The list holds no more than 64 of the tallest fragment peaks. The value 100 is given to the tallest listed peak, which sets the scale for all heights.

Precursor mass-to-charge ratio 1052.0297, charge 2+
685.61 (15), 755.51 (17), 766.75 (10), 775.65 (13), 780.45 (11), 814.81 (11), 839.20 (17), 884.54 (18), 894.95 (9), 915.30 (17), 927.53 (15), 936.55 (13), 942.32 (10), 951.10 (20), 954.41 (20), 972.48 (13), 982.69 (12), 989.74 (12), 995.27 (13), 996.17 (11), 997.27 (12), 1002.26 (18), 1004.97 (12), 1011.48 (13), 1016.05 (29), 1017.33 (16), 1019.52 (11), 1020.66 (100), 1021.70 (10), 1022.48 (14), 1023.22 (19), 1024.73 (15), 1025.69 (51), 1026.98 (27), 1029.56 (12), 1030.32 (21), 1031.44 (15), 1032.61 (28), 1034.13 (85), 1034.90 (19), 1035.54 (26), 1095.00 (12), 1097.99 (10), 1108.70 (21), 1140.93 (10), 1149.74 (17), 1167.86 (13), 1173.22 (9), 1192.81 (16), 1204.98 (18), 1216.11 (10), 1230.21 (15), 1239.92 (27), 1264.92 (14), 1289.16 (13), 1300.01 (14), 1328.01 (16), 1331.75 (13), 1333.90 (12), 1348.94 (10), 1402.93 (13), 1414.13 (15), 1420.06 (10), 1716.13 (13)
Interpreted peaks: y11 = 1025.69, y10 = 954.41, y7 = 755.51, b14 = 1149.74, y13 = 1167.86, b11 = 936.55
Proposed sequence: VM[Oxidation]AGSSSSAAAAAAAGAAPVVNQK
Assignment confidence: 90%
Also possible: n/a
Modified residues: oxidation on M2 | Chemical formula: C86H147N27O32S | Calculated mass: 2102.0426 Da | Explained intensity: 11% | Residues the ladder does not order: V1-A11, A15-A17, A18-K24

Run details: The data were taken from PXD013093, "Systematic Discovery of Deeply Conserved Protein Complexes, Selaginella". Sample: Selaginella moellendorffii. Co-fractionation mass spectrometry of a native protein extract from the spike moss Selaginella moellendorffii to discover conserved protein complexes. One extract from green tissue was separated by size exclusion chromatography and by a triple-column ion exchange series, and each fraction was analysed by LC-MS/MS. Recorded for this sample: run type: fraction series; material: green tissue; extract: native protein extract, size exclusion chromatography; fraction: SEC fraction 12. Enzyme used for proteolysis: trypsin. The spectra were recorded on Orbitrap Fusion Lumos. Fragment masses are of low resolution, good to about 0.5 m/z.